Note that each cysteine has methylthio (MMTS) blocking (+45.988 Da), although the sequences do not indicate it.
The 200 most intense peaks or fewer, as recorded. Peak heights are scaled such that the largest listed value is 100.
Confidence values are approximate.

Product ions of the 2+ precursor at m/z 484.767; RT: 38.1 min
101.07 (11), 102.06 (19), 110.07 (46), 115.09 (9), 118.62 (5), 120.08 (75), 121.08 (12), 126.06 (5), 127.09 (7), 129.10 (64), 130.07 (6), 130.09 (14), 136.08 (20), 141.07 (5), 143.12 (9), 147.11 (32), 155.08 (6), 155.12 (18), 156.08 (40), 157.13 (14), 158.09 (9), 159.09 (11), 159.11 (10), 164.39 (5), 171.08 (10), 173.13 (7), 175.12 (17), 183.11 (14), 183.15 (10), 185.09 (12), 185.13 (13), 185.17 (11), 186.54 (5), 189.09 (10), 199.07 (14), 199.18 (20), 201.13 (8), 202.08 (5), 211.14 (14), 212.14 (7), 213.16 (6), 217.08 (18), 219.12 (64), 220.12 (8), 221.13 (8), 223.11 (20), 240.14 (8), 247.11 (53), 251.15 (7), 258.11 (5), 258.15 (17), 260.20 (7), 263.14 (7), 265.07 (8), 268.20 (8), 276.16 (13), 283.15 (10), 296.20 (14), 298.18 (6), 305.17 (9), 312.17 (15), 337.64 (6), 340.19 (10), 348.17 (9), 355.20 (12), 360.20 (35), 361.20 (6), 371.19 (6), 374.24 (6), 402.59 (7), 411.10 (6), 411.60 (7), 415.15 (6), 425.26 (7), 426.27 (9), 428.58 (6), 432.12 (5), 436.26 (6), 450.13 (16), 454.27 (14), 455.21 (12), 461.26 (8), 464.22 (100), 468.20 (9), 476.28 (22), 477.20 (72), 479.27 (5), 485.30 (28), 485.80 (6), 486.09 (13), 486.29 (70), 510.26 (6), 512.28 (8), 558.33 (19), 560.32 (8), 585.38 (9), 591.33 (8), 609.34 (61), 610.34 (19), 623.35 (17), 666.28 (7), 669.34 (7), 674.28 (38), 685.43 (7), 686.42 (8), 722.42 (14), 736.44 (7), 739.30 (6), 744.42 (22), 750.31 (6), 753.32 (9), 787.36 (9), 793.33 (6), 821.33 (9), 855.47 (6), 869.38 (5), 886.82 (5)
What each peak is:
y(1) +H	156.08
y(3) +GV	312.17
y(4) +I	425.26
y(5) +S	512.28
y(6) +P	609.34
y(6)(2+)	305.17
y(7) +I	722.42
b(2) +M[+15.9949]V	247.11
b(3) +I	360.20
y(6)-H2O	591.33
b(2)-CH4SO	183.11
b(3)-CH4SO	296.20
a(2)	219.12
SIG-H2O internal	240.14
SIG internal	258.15
IPS internal	298.18
PSIG internal	355.20
PSIGV internal	454.27
imm(H)	110.07
a(2) isotope	220.12
b(3) isotope	361.20
y(6) isotope	610.34
Candidates: {"M[+15.9949]VIPSIGVH": "99%"}
PTMs: oxidation on M1 | Elemental formula: C43H73N11O12S | Theoretical neutral mass: 967.5161 Da | Species: Saccharomyces cerevisiae | Specificity: one end was not made by the enzyme | Order not fixed by the main ion series: M1-V2, G7-V8

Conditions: In terms of species, the sample is from Saccharomyces cerevisiae. Recorded for this sample: material: mitochondria; method: Orbitrap Exploris 480, DDA positive mode. The proteins were cleaved with trypsin.